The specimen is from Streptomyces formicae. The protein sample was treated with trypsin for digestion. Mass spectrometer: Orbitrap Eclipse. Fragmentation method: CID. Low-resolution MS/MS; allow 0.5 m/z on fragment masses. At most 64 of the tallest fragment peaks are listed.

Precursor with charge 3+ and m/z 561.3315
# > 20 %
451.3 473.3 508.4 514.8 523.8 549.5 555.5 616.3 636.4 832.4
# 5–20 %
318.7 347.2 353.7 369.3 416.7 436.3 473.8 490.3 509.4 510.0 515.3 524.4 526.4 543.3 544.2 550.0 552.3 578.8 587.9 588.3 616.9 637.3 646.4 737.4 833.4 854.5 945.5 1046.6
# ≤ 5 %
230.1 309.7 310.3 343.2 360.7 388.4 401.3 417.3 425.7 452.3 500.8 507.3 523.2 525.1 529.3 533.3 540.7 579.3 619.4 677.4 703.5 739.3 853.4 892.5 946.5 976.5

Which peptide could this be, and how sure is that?
[TMTpro]-MPIGELTQGK[TMTpro]
Estimated confidence: 99%

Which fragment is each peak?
{"451.3": "y1", "508.4": "y2", "636.4": "y3", "318.7": "y3++", "737.4": "y4", "369.3": "y4++", "425.7": "y5++", "436.3": "b1", "533.3": "b2", "646.4": "b3", "703.5": "b4", "832.4": "b5", "945.5": "b6", "473.3": "b6++", "1046.6": "b7", "523.8": "b7++", "587.9": "b8++", "616.3": "b9++", "514.8": "b7-H2O++", "578.8": "b8-H2O++", "416.7": "b5++ or y5-H2O++", "555.5": "precursor-H2O+++", "452.3": "y1 iso1", "509.4": "y2 iso1", "637.3": "y3 iso1", "833.4": "b5 iso1", "946.5": "b6 iso1"}

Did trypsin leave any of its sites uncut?
Zero missed sites.

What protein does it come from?
Antibiotic biosynthesis monooxygenase domain protein (KY5_6673, A0A291QJ06), residues 85 to 94.